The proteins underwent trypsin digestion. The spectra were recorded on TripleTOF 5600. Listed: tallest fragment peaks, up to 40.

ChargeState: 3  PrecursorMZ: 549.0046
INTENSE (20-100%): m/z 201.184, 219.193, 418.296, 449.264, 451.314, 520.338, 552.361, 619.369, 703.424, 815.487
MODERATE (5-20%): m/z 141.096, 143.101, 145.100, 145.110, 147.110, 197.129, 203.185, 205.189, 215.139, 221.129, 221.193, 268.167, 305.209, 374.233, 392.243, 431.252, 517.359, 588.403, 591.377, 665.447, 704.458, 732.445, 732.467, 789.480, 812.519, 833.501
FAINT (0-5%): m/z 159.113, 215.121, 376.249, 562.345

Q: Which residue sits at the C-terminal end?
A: That is lysine (K).

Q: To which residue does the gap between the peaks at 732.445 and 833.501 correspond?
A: For a gap of 101.056, the match is threonine (T), with residue mass 101.048.

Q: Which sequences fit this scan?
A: (itraq8)-SGVAITFLTK(itraq8) - 0.99

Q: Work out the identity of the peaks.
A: y1 (451.314), y2 (552.361), y3 (665.447), y4 (812.519), b1 (392.243), b2 (449.264), b4 (619.369), b5 (732.445), b6 (833.501), b2-18 (431.252), b6-18 (815.487), a3 (520.338), a4 (591.377), a5 (704.458), int(IT-18) (197.129), int(IT) (215.139), tag ion (305.209)

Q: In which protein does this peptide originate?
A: Probable ATP-dependent RNA helicase DDX23 (Ddx23, D3Z0M9), residues 760 to 769.

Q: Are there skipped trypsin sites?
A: No missed cleavages.